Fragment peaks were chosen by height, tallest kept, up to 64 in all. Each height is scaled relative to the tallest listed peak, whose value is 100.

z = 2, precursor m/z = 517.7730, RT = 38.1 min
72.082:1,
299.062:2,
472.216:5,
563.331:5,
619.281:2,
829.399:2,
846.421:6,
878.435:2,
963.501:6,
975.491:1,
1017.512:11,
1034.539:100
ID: READFARVA
Chance of being right: 99%
Runners-up: -
PTMs: none
Calculated mass: 1033.5305 Da
Measured neutral mass: 1033.531 Da
Residues whose order the peaks leave open: E2-D4, A6-R7, V8-A9
Peak identities:
72.08 imm(V)
472.22 b4
563.33 y5
619.28 b5
829.40 b7-NH3
846.42 b7
878.44 y8
1034.54 parent

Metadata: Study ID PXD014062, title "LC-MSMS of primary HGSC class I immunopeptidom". In terms of species, the sample is from Homo sapiens. The sample: material: ovarian tumor tissue; clinical group: high-grade serous ovarian carcinoma; extract: MHC class I immunoprecipitated peptides (W6/32). These peptides were analyzed without prior protease digestion. The experiment used Q Exactive HF as its mass spectrometer.